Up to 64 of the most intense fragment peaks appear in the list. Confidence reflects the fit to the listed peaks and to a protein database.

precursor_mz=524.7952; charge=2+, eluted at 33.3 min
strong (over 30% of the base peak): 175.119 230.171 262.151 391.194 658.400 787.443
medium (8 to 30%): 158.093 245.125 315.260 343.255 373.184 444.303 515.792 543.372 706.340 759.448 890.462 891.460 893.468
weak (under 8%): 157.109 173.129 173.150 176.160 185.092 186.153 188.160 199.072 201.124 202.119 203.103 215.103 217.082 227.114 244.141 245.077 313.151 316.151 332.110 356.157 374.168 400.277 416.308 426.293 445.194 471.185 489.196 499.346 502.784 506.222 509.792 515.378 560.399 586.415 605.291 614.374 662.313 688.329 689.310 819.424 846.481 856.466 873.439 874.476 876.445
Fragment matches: y1+ at 175.119; y2+ at 262.151; y3+ at 391.194; y4+ at 506.222; y5+ at 605.291; y6+ at 706.340; b1+ at 343.255; b2+ at 444.303; b3+ at 543.372; b4+ at 658.400; b5+ at 787.443; b6+ at 874.476; y1-H2O+ at 157.109; y1-NH3+ at 158.093; y2-H2O+ at 244.141; y2-NH3+ at 245.125; y3-H2O+ at 373.184; y3-NH3+ at 374.168; y4-NH3+ at 489.196; y6-H2O+ at 688.329; y6-NH3+ at 689.310; b2-H2O+ at 426.293; b6-H2O+ at 856.466; a1+ at 315.260; a2+ at 416.308; a3+ at 515.378; a5+ at 759.448; a6+ at 846.481; parent-H2O++ at 515.792; int TV-CO at 173.129; int ES-H2O at 199.072; int TV at 201.124; int VD at 215.103; int ES at 217.082; int DE at 245.077; int TVD at 316.151; int DES at 332.110; int TVDE at 445.194; tag ion at 230.171
Rank 1: [TMT6plex]-ITVDESR (prob. 0.99)
Bonds covered: 6 of 6
Source protein: Probable transaldolase (Taldo, Q9W1G0)
Residues: 287-293
Taxon: Drosophila melanogaster
Observed mass: 1047.576 Da
Order not shown by the fragments: none

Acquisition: Sample origin: Drosophila melanogaster. Recorded for this sample: run type: fraction series; strain: w1118; material: thorax (skeletal muscle), male; mixed conditions: age 1 week and 8 weeks; fraction: 10. Digestion enzyme: trypsin. How were the spectra acquired? On Orbitrap Fusion, using HCD.